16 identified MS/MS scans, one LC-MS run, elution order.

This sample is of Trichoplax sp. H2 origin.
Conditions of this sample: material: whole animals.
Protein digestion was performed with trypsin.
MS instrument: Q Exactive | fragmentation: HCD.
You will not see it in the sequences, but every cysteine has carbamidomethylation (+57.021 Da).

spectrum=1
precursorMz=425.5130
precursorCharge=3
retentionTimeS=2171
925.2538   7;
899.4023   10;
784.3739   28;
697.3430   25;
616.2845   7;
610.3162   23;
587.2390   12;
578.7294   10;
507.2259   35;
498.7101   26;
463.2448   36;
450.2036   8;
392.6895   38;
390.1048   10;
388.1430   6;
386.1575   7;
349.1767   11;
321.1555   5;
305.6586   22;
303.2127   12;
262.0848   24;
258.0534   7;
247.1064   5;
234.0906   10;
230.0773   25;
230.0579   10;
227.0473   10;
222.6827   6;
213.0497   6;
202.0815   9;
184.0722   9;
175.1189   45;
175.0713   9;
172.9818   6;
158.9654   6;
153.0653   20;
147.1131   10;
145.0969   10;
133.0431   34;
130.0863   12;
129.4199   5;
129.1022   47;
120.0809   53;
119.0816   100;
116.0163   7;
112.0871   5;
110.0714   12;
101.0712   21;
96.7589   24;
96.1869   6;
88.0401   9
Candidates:
1) TCNDSSFCKR	99%
Mods: only the fixed ones
Precursor error: -0.6 ppm
Residues whose order the peaks leave open: none
Ions assigned: 88.0401 = imm. D; 112.0871 = imm. R-NH3; 120.0809 = imm. F; 133.0431 = imm. C(cam); 175.0713 = internal-SS; 175.1189 = y1; 202.0815 = internal-ND-CO; 230.0773 = internal-ND; 234.0906 = a2; 262.0848 = b2; 303.2127 = y2; 305.6586 = y4++; 349.1767 = y5++; 390.1048 = internal-CND; 392.6895 = y6++; 450.2036 = y7++; 463.2448 = y3; 498.7101 = y8-NH3++; 507.2259 = y8++; 578.7294 = y9-NH3++; 587.2390 = y9++; 610.3162 = y4; 697.3430 = y5; 784.3739 = y6; 899.4023 = y7

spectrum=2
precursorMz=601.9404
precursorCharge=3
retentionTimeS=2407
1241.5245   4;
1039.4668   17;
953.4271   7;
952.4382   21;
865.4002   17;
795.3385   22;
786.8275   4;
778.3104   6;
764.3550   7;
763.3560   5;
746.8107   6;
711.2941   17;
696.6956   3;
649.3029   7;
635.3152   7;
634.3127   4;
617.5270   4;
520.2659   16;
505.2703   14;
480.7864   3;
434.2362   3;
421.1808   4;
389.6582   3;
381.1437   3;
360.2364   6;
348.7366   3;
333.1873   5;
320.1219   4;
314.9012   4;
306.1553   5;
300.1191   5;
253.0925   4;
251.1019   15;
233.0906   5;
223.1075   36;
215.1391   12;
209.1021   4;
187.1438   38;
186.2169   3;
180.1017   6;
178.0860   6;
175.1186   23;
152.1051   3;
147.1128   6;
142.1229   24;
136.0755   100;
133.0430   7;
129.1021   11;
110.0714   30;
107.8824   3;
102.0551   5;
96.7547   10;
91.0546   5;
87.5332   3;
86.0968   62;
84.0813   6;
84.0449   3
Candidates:
1) ITPAHDQNDYECGKR	99%
Mods: only the fixed ones
Precursor error: -0.7 ppm
Residues whose order the peaks leave open: I1-T2, H5-D6, Q7-Y10, G13-K14
Ions assigned: 84.0449 = imm. E-H2O; 84.0813 = imm. K-NH3; 86.0968 = imm. L/I; 102.0551 = imm. E; 110.0714 = imm. H; 133.0430 = imm. C(cam); 136.0755 = imm. Y; 175.1186 = y1; 187.1438 = a2; 209.1021 = internal-AH; 215.1391 = b2; 253.0925 = internal-HD; 306.1553 = internal-PAH; 360.2364 = y3; 421.1808 = internal-PAHD; 520.2659 = y4; 635.3152 = b6; 649.3029 = y5; 711.2941 = y11++; 746.8107 = y12++; 786.8275 = y13-NH3++; 795.3385 = y13++

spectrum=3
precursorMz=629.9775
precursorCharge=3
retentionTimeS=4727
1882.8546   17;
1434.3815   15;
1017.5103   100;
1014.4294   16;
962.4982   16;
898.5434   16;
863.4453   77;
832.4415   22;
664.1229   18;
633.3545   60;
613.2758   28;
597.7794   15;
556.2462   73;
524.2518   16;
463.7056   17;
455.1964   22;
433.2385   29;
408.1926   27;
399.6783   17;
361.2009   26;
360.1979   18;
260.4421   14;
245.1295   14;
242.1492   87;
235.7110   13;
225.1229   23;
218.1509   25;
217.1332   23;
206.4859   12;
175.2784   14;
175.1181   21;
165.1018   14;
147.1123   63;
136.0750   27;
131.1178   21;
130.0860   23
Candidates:
1) FQEHQQQVTESIASQK	90%
Mods: none
Precursor error: -0.8 ppm
Residues whose order the peaks leave open: F1-Q6, T9-E10, S11-I12, A13-Q15
Ions assigned: 130.0860 = y1-NH3; 147.1123 = y1; 399.6783 = b6++; 433.2385 = y4; 455.1964 = b7-NH3++; 463.7056 = b7++; 633.3545 = y6; 863.4453 = y8

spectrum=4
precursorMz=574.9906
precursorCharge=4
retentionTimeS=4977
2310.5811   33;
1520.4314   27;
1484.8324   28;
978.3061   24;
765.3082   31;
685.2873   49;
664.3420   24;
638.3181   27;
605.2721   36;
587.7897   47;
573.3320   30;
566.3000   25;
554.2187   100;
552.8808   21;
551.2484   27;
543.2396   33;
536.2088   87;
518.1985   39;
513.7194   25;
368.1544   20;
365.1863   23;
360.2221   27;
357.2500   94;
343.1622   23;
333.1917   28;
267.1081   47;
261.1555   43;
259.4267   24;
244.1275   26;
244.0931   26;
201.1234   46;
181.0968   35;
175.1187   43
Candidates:
1) EHTEGPNYCNDDDKFDVNK	90%
Mods: only the fixed ones
Precursor error: -0.2 ppm
Residues whose order the peaks leave open: E1-H2, E4-G5, P6-N7, N10-D16, N18-K19
Ions assigned: 244.1275 = y2-NH3; 261.1555 = y2; 267.1081 = b2; 360.2221 = y3; 368.1544 = b3; 536.2088 = b5-H2O; 554.2187 = b5; 605.2721 = y10++; 685.2873 = y11++; 765.3082 = b7

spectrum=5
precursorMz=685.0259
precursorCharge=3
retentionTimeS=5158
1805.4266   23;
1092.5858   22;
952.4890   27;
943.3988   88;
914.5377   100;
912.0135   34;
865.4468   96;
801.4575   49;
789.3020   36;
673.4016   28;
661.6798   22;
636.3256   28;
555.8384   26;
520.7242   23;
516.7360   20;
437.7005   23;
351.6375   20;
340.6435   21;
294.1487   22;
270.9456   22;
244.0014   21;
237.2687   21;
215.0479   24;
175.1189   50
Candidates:
1) ACTQRPNDPVLQQELKR	90%
Mods: only the fixed ones
Precursor error: +1.2 ppm
Residues whose order the peaks leave open: A1-D8, Q13-K16
Ions assigned: 175.1189 = y1; 520.7242 = b9++; 555.8384 = y9++; 673.4016 = y5; 801.4575 = y6; 914.5377 = y7; 943.3988 = b8

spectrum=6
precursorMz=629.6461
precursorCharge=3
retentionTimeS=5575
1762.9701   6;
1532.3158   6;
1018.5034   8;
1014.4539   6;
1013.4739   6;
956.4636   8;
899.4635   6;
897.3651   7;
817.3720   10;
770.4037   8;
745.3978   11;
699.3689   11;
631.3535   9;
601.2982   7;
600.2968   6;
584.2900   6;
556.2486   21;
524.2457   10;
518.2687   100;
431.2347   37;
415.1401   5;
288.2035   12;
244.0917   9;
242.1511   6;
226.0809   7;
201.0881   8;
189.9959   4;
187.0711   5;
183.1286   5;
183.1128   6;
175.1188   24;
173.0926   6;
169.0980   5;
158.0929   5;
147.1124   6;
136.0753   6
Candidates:
1) KLDNEVAEGGENLSAGQR	99%
Mods: none
Precursor error: +1.8 ppm
Residues whose order the peaks leave open: K1-E5, E8-G9, A15-Q17
Ions assigned: 158.0929 = y1-NH3; 173.0926 = internal-AE-CO; 175.1188 = y1; 187.0711 = internal-EG; 201.0881 = internal-AE; 226.0809 = internal-NE-H2O; 244.0917 = internal-NE; 431.2347 = y4; 518.2687 = y5; 600.2968 = b5; 631.3535 = y6; 699.3689 = b6; 745.3978 = y7; 770.4037 = b7; 956.4636 = b9; 1013.4739 = b10

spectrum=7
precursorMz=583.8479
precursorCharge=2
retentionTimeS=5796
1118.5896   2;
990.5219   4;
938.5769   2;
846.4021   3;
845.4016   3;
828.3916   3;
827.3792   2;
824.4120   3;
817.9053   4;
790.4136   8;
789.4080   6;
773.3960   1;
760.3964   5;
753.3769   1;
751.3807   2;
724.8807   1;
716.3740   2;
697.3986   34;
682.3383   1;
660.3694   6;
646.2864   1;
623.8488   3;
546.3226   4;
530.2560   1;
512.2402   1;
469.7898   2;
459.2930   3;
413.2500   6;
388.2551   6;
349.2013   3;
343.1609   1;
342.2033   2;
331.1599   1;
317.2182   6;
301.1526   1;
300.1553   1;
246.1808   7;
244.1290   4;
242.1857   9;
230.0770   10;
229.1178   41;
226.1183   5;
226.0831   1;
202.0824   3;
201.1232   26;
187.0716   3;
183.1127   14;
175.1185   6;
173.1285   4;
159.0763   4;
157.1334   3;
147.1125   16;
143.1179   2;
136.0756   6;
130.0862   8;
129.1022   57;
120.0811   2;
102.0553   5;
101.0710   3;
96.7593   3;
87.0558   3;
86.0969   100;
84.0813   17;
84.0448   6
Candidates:
1) VELKPTNPIR	85%
Mods: none
Precursor error: -0.6 ppm
Residues whose order the peaks leave open: V1-E2, P5-I9
Ions assigned: 84.0448 = imm. E-H2O; 84.0813 = imm. K-NH3; 86.0969 = imm. L/I; 87.0558 = imm. N; 102.0553 = imm. E; 175.1185 = y1; 201.1232 = a2; 229.1178 = b2; 242.1857 = internal-LK; 342.2033 = b3; 349.2013 = y6++; 413.2500 = y7++; 469.7898 = y8++; 697.3986 = y6; 938.5769 = y8
Probable co-eluting peptide: LDASDKQSIENSAAAVK (3+, m/z 582.97): 147.1125 = y1; 246.1808 = y2; 300.1553 = b3; 317.2182 = y3; 388.2551 = y4; 459.2930 = y5; 546.3226 = y6; 660.3694 = y7; 789.4080 = y8; 845.4016 = b8

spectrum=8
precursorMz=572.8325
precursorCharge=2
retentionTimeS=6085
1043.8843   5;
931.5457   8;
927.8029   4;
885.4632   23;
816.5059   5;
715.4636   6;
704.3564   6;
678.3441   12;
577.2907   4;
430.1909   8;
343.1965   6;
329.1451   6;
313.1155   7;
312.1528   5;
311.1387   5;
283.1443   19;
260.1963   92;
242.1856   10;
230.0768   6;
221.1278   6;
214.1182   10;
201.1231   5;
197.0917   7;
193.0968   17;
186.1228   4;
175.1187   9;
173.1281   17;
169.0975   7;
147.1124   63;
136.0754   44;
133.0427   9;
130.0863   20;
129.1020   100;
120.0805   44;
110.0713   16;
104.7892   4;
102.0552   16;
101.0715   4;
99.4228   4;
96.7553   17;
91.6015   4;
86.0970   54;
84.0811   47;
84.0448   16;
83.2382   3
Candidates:
1) VNDTIKVDLK	99%
Mods: none
Precursor error: +0.4 ppm
Residues whose order the peaks leave open: V1-N2, I5-D8
Ions assigned: 84.0811 = imm. K-NH3; 86.0970 = imm. L/I; 129.1020 = y1-H2O; 130.0863 = y1-NH3; 147.1124 = y1; 186.1228 = a2; 197.0917 = b2-NH3; 214.1182 = b2; 242.1856 = y2-H2O; 260.1963 = y2; 311.1387 = b3-H2O; 329.1451 = b3; 343.1965 = internal-KVD; 430.1909 = b4; 715.4636 = y6; 816.5059 = y7; 885.4632 = b8; 931.5457 = y8

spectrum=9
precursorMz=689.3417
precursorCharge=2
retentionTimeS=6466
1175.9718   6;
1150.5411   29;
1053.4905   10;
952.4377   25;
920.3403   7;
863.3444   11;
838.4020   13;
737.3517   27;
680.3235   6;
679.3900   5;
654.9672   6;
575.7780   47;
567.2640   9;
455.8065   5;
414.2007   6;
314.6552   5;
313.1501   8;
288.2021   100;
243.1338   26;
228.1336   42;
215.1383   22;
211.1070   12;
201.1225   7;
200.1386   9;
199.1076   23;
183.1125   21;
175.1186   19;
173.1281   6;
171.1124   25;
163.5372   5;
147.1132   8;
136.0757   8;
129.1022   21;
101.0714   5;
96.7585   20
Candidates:
1) INPTNTGGGYDIR	99%
Mods: none
Precursor error: +0.3 ppm
Residues whose order the peaks leave open: I1-N2, G8-D11
Ions assigned: 136.0757 = imm. Y; 171.1124 = internal-PT-CO; 175.1186 = y1; 199.1076 = internal-PT; 200.1386 = a2; 211.1070 = b2-NH3; 228.1336 = b2; 288.2021 = y2; 313.1501 = internal-NPT; 567.2640 = y11-NH3++; 575.7780 = y11++; 680.3235 = y6; 737.3517 = y7; 838.4020 = y8; 952.4377 = y9; 1053.4905 = y10; 1150.5411 = y11

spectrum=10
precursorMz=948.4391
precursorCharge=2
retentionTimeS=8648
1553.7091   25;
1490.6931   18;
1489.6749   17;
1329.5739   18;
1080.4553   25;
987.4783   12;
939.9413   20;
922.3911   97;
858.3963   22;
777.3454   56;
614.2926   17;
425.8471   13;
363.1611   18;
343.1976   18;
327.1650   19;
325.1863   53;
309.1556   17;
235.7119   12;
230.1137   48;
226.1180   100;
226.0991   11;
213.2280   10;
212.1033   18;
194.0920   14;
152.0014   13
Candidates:
1) QTIPQTFGTPGTGCQM(+15.99)R	90%
Mods: oxidation on M16
Precursor error: -1.5 ppm
Residues whose order the peaks leave open: Q1-T2, P4-F7, G8-T9, P10-R17
Ions assigned: 212.1033 = b2-H2O; 226.1180 = internal-PQ; 230.1137 = b2; 309.1556 = internal-PQT-H2O; 325.1863 = b3-H2O; 327.1650 = internal-PQT; 343.1976 = b3; 777.3454 = y14++; 922.3911 = y8; 1080.4553 = y10

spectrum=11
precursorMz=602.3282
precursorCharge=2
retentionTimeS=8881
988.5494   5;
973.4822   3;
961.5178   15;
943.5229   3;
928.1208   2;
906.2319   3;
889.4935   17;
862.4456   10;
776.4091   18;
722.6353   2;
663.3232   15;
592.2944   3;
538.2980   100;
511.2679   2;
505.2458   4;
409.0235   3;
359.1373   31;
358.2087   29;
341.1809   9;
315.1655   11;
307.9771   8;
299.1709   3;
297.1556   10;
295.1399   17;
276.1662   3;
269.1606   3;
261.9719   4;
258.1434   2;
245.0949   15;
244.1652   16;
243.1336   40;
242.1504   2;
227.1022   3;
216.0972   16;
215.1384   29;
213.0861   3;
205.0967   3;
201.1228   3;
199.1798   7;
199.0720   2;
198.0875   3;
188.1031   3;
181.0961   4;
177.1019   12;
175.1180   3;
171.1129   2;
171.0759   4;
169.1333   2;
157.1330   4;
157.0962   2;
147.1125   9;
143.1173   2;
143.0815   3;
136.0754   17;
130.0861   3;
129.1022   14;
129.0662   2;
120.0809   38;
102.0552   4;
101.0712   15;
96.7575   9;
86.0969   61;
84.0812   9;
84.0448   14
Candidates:
1) NTVLIASMQAR	99%
Mods: none
Precursor error: -1.9 ppm
Residues whose order the peaks leave open: N1-T2, M8-A10
Ions assigned: 84.0448 = imm. Q-NH3; 86.0969 = imm. L/I; 101.0712 = imm. Q; 175.1180 = y1; 188.1031 = a2; 198.0875 = b2-H2O; 199.0720 = b2-NH3; 216.0972 = b2; 297.1556 = b3-H2O; 315.1655 = b3; 505.2458 = y4; 592.2944 = y5; 663.3232 = y6; 776.4091 = y7; 889.4935 = y8; 988.5494 = y9

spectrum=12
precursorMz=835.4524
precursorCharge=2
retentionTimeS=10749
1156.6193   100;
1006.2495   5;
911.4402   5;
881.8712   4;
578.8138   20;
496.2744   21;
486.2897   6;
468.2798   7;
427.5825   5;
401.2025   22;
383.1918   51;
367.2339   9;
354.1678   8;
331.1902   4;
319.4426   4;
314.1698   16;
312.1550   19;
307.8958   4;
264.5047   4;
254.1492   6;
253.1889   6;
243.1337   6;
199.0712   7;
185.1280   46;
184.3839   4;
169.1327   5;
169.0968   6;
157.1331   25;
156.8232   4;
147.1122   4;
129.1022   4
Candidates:
1) ALESIPVEQQTEVVK	90%
Mods: none
Precursor error: -1.9 ppm
Residues whose order the peaks leave open: A1-L2, P6-V14
Ions assigned: 129.1022 = y1-H2O; 147.1122 = y1; 157.1331 = a2; 185.1280 = b2; 243.1337 = internal-LE; 314.1698 = b3; 383.1918 = b4-H2O; 401.2025 = b4; 496.2744 = b5-H2O; 578.8138 = y10++; 1156.6193 = y10

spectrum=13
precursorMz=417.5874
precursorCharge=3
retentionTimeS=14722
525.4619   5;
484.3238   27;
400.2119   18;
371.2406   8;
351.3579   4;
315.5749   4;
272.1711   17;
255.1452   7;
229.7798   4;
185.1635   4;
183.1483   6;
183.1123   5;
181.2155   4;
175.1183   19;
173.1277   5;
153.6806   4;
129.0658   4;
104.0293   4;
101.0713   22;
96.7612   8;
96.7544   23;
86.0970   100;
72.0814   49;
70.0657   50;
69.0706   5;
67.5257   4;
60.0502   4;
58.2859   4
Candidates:
1) GAVEPISIIVPR	90%
Mods: none
Precursor error: +0.8 ppm
Residues whose order the peaks leave open: G1-A2, V3-I8
Ions assigned: 70.0657 = imm. P; 72.0814 = imm. V; 86.0970 = imm. L/I; 101.0713 = a2; 129.0658 = b2; 175.1183 = y1; 255.1452 = y2-NH3; 272.1711 = y2; 371.2406 = y3; 484.3238 = y4

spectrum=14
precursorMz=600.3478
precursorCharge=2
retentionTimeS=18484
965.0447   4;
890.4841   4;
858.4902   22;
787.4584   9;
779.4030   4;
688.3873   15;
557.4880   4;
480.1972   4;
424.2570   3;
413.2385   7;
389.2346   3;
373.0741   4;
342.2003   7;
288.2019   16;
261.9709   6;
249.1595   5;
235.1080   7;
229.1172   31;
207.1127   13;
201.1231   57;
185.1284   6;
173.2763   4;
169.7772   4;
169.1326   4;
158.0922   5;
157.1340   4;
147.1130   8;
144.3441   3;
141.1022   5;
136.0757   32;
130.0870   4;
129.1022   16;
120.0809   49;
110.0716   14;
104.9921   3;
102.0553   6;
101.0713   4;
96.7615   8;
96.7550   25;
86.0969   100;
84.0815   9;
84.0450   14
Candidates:
1) DIIAVADILEK	99%
Mods: none
Precursor error: +0.1 ppm
Residues whose order the peaks leave open: D1-I2, A6-I8, L9-E10
Ions assigned: 84.0450 = imm. E-H2O; 84.0815 = imm. K-NH3; 86.0969 = imm. L/I; 102.0553 = imm. E; 129.1022 = y1-H2O; 130.0870 = y1-NH3; 147.1130 = y1; 157.1340 = internal-IA-CO; 185.1284 = internal-IA; 201.1231 = a2; 229.1172 = b2; 342.2003 = b3; 389.2346 = y3; 413.2385 = b4; 688.3873 = y6; 787.4584 = y7; 858.4902 = y8

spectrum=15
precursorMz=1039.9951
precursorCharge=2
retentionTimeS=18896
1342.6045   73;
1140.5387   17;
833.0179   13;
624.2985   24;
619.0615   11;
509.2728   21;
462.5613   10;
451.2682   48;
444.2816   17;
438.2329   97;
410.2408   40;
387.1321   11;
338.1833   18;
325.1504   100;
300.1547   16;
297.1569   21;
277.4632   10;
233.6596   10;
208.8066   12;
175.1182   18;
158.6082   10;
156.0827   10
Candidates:
1) (-17.03)-QAAALADISESCSQNIVYR	90%
Mods: cyclisation to pyroglutamate on the N-terminus
Precursor error: +0.9 ppm
Residues whose order the peaks leave open: Q1-A4, S9-V17
Ions assigned: 175.1182 = y1; 297.1569 = a4; 300.1547 = internal-LAD; 325.1504 = b4; 338.1833 = y2; 410.2408 = a5; 438.2329 = b5; 509.2728 = b6; 624.2985 = b7; 1342.6045 = y11

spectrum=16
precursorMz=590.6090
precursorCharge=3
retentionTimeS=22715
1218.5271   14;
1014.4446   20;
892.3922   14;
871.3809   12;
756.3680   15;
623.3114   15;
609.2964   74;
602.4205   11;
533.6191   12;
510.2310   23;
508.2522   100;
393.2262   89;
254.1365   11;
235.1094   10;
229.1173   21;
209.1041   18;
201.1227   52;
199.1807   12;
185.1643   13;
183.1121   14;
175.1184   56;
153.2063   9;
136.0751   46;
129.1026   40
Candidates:
1) IDSVHAFEDFTDAFR	99%
Mods: none
Precursor error: -0.3 ppm
Residues whose order the peaks leave open: I1-D2, S3-H5, F7-E8, A13-F14
Ions assigned: 175.1184 = y1; 201.1227 = a2; 209.1041 = internal-HA; 229.1173 = b2; 393.2262 = y3; 508.2522 = y4; 609.2964 = y5; 623.3114 = b6; 756.3680 = y6; 871.3809 = y7; 1014.4446 = b9; 1218.5271 = y10